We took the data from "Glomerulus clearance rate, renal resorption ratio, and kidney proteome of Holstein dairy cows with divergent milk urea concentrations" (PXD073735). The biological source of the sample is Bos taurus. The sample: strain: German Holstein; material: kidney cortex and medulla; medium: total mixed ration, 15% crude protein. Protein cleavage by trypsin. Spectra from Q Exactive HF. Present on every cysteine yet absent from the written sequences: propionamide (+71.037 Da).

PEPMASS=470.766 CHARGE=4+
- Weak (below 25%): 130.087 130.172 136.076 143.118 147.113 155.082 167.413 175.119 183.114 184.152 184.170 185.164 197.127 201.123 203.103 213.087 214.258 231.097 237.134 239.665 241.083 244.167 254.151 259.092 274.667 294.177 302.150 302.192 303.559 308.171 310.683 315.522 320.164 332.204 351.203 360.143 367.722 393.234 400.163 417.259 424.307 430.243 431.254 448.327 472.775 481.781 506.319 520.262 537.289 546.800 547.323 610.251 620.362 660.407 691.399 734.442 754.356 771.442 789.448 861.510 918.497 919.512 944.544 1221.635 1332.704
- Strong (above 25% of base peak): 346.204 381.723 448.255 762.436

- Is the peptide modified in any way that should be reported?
  No modification to report.

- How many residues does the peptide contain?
  The peptide is 18 residues long.

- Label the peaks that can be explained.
  130.087 -> y1-NH3+, 147.113 -> y1+, 155.082 -> int(PG), 183.114 -> int(VT-H2O), 197.127 -> int(VP), 201.123 -> int(VT), 203.103 -> int(TE-CO), 213.087 -> int(TE-H2O), 231.097 -> int(TE), 237.134 -> int(HV), 241.083 -> int(EE-H2O), 254.151 -> int(VPG), 259.092 -> int(EE), 294.177 -> y2+, 302.150 -> int(PGF), 310.683 -> b6++, 346.204 -> b7++, 351.203 -> y3+, 381.723 -> b8++, 393.234 -> b3+, 430.243 -> y4-H2O+, 431.254 -> b9++, 448.255 -> y4+, 472.775 -> b10-H2O++, 481.781 -> b10++, 506.319 -> b4+, 537.289 -> b11-H2O++, 547.323 -> y5+, 620.362 -> b6+, 660.407 -> y6+, 691.399 -> b7+, 734.442 -> a8+, 762.436 -> b8+, 771.442 -> y7-H2O+, 789.448 -> y7+, 861.510 -> b9+, 918.497 -> y8+, 944.544 -> b10-H2O+

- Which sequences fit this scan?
  RHVIGGAAVTEEIVPGFK
Reliability: secure

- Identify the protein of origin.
  Pyridine nucleotide-disulfide oxidoreductase domain-containing protein 2 (PYROXD2, Q3MHH6), residues 66 to 83.

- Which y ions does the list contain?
  y1, y2, y3, y4, y5, y6, y7 and y8.

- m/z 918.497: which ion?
  The peak at m/z 918.497 is the ion y8+, which here means the last 8 residues (EEIVPGFK), charge 1+.